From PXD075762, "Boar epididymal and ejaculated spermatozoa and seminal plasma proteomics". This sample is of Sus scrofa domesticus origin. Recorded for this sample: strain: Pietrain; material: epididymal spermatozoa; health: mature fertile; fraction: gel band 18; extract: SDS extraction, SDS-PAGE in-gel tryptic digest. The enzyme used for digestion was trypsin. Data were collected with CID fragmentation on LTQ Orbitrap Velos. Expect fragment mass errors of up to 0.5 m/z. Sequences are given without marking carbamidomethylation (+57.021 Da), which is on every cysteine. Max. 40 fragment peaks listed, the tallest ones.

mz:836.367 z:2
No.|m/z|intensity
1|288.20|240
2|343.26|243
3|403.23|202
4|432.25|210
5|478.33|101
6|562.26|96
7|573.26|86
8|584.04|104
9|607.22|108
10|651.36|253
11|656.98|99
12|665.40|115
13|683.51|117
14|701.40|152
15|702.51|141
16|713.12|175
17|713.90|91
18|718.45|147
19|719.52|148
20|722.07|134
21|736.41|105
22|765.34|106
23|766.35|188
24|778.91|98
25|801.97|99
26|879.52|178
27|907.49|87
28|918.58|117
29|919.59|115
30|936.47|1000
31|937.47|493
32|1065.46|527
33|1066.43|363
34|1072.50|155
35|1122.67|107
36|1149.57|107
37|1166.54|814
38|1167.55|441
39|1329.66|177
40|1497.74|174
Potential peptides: {"DNLYTEGNNTM[+15.9949]DLR": "very strong, 99%"}
Theoretical neutral mass: 1670.7206 Da
Intensity explained: 75%
Bonds covered: 12 of 13
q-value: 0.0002
Order not shown by the fragments: T10-M11
Peak identities:
ion	m/z
y2	288.20
b3	343.26
y3	403.23
a4	478.33
y10(2+)	584.04
b5	607.22
y5	651.36
y11(2+)	665.40
b6-H2O	718.45
y12(2+)	722.07
b6	736.41
y6	765.34
y13(2+)	778.91
y7	879.52
b8	907.49
y8	936.47
y8 iso1	937.47
y9	1065.46
y9 iso1	1066.43
y10-NH3	1149.57
y10	1166.54
y10 iso1	1167.55
y11	1329.66
b13	1497.74